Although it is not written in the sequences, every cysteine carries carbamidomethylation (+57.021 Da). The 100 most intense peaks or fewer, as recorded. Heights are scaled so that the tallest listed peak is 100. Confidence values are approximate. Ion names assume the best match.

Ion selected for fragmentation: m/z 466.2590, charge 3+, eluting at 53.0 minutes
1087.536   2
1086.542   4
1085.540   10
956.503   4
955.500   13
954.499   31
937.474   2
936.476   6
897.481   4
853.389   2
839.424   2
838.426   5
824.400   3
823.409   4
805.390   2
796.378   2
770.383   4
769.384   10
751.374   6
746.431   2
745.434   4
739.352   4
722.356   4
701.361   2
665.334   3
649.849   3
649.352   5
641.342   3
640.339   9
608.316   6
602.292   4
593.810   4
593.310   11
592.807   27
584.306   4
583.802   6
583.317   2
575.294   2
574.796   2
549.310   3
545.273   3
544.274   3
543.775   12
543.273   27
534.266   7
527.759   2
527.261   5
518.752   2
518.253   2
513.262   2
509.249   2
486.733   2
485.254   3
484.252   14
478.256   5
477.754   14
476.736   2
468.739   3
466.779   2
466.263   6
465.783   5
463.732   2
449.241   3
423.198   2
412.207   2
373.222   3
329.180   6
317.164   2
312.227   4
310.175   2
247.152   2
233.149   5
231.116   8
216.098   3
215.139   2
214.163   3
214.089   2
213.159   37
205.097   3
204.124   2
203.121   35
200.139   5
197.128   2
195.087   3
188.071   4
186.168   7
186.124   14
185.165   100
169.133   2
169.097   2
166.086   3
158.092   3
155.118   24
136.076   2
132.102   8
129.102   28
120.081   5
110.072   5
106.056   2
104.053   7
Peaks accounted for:
ion	m/z
a2	185.165
b2	213.159
internal-VM-CO	203.121
y10	954.499
y11 2+	543.273
y12 2+	592.807
y5	484.252
internal-GK	186.124
y10 2+	477.754
y10 13C	955.500
y11 2+ 13C	543.775
y12 2+ 13C	593.310
y11	1085.540
y8	769.384
y7	640.339
y1	132.102
internal-VM	231.116
a2 13C	186.168
imm. M	104.053
y11-H2O 2+	534.266
y12-H2O 2+	583.802
y4-H2O	329.180
y8-H2O	751.374
y10-H2O	936.476
y2	233.149
imm. H	110.072
y10 2+ 13C	478.256
y13 2+	649.352
y11 13C	1086.542
y12 2+ 13C2	593.810
y12-H2O 2+ 13C	584.306
y9	897.481
y10 13C2	956.503
y8 13C	770.383
b3	312.227
y11 2+ 13C2	544.274
y9 2+	449.241
b2 13C	214.163
internal-HG	195.087
internal-GGT	216.098
y5 13C	485.254
y7 13C	641.342
y13 2+ 13C	649.849
internal-EGVH	423.198
y10-H2O 13C	937.474
y2-H2O	215.139
internal-MGK	317.164
internal-VM-CO 13C	204.124
y6	583.317
y11 13C2	1087.536
Best hit: VIVMGKEGVHGGTL - 0.99
Formula: C61H105N17O18S | Calculated mass: 1395.7544 Da | Precursor mass error: +0.5 ppm | Matched intensity: 72% | Cleavages seen: 11 of 13 | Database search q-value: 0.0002 | Precursor neutral mass: 1395.755 Da | Residues the ladder does not order: H10-G12

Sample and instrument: Source species: Homo sapiens. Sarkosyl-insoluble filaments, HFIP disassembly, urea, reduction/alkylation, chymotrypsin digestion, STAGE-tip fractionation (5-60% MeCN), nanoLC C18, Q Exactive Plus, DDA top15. Recorded for this sample: material: prefrontal cortex, sarkosyl-insoluble filament extract; clinical group: FTLD-TDP type C; extract: sarkosyl-insoluble, chymotrypsin digest; fraction: 4. Protein digestion was performed with chymotrypsin. Recorded with HCD fragmentation (instrument: Q Exactive Plus).